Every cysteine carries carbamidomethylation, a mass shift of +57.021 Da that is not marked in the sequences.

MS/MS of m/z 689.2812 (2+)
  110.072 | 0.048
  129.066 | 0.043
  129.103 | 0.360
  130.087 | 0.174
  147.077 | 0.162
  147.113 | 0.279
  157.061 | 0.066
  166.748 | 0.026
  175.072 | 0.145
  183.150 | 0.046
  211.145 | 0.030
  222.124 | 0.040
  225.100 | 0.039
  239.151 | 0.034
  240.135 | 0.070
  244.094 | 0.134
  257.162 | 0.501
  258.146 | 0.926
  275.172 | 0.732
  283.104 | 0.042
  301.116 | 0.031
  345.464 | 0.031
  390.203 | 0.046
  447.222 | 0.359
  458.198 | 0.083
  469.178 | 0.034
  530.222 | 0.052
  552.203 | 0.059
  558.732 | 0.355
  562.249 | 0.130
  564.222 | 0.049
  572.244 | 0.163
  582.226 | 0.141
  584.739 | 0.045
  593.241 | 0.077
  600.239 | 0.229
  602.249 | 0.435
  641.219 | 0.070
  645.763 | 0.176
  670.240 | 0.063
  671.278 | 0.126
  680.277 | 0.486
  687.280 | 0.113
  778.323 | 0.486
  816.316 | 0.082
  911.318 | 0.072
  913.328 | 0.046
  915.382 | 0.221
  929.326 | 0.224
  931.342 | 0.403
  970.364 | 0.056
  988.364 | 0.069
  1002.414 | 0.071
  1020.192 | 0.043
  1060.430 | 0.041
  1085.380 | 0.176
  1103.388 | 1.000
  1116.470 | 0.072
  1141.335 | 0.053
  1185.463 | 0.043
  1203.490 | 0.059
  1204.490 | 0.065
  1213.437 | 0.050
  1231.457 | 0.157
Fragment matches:
ion	m/z
y(1) +K	147.113
y(2) +Q	275.172
y(3) +D	390.203
y(4) +G	447.222
y(5) +D	562.249
y(7) +SE	778.323
y(8) +H	915.382
y(8)^2	458.198
y(9) +S	1002.414
y(10)^2 +G	530.222
y(11)^2 +G	558.732
y(12) +S	1203.490
y(12)^2	602.249
y(13)^2 +S	645.763
b(2) +SS	175.072
b(7)	600.239
b(9) +SE	816.316
b(10) +D	931.342
b(11) +G	988.364
b(12) +D	1103.388
b(12)^2	552.203
b(13) +Q	1231.457
y(1)-18	129.103
y(1)-17	130.087
y(2)-18	257.162
y(2)-17	258.146
y(12)-18^2	593.241
b(2)-18	157.061
b(3)-18	244.094
b(4)-18	301.116
b(7)-18	582.226
b(10)-18	913.328
b(12)-18	1085.380
b(13)-18	1213.437
a(2)	147.077
a(7)	572.244
p-18^2	680.277
int(SH)	225.100
imm(H)	110.072
y(12) isotope	1204.490
ID: SSSGGSHSEDGDQK
Match confidence: confident, 99%
Precursor mass error: +2.8 ppm
Protein's organism: Homo sapiens
Measured neutral mass: 1376.548 Da

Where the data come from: Sample: Homo sapiens. The spectra were recorded with HCD fragmentation.